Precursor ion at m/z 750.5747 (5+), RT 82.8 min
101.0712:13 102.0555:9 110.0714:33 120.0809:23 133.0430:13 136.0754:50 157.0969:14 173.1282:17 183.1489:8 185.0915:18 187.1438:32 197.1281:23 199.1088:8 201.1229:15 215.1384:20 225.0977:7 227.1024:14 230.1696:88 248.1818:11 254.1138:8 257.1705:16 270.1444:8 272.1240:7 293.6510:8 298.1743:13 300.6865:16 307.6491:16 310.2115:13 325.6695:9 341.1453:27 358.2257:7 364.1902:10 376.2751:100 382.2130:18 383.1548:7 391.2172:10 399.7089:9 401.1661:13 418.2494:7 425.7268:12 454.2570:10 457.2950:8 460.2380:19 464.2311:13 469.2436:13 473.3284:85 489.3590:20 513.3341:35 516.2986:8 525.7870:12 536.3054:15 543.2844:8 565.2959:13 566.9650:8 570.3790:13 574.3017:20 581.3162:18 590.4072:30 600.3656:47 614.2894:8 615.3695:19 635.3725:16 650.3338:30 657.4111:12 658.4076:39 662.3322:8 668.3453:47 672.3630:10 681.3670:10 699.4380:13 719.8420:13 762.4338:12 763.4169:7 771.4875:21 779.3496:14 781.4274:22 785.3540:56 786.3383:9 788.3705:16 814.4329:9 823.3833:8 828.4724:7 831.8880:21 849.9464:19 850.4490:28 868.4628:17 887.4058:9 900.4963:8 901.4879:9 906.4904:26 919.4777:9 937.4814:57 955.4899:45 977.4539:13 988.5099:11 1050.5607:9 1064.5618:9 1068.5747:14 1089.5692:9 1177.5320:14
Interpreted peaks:
- 376.28: y1+ +K[+229.1629]
- 513.33: y2+ +H
- 257.17: y2++
- 600.37: y3+ +S
- 300.69: y3++
- 699.44: y4+ +V
- 828.47: y5+ +E
- 988.51: y6+ +C[+57.0215]
- 662.33: y9++ +AYT
- 719.84: y10++ +D
- 788.37: y11++ +H
- 831.89: y12++ +S
- 977.45: y14++ +YQ
- 1177.53: y18++
- 785.35: y18+++
- 418.25: b2+ +[+229.1629]-ST
- 581.32: b3+ +Y
- 668.35: b4+ +S
- 781.43: b5+ +L
- 868.46: b6+ +S
- 955.49: b7+ +S
- 1068.57: b8+ +I
- 823.38: y12-NH3++
- 887.41: y13-NH3++
- 650.33: b4-H2O+
- 763.42: b5-H2O+
- 850.45: b6-H2O+
- 937.48: b7-H2O+
- 1050.56: b8-H2O+
- 157.10: internal-PS-CO
- 173.13: internal-SL-CO
- 185.09: internal-PS
- 187.14: internal-LT-CO
- 197.13: internal-LT-H2O
- 201.12: internal-SL
- 215.14: internal-LT
- 225.10: internal-SH
- 254.11: internal-PSS-H2O
- 272.12: internal-PSS
- 298.17: internal-LPS
- 401.17: internal-PSSE
- 101.07: immonium Q
- 102.06: immonium E
- 110.07: immonium H
- 133.04: immonium C(cam)
- 136.08: immonium Y
- 230.17: tag ion
Possible identities:
1. [+229.1629]-STYSLSSILTLPSSEYQSHDAYTC[+57.0215]EVSHK[+229.1629] (confidence 99%)
PTMs: a TMT 6/10/11-plex tag on the N-terminus, carbamidomethylation on C24 and a TMT 6/10/11-plex tag on K29
Elemental formula: C158[13C]8H256N38[15N]2O56S
Monoisotopic mass: 3747.8344 Da
Explained intensity: 58%
Cleavages seen: 19 of 28
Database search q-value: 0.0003
Neutral mass: 3747.837 Da
Order not shown by the fragments: S1-T2, L9-L11, P12-E15, Y16-Q17, A21-T23

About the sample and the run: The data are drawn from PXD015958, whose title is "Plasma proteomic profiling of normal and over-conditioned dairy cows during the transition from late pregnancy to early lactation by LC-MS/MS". Organism(s): Bos taurus. Sample conditions: strain: Holstein; material: blood plasma. Proteolytic enzyme: trypsin. Instrument of acquisition: Q Exactive Plus.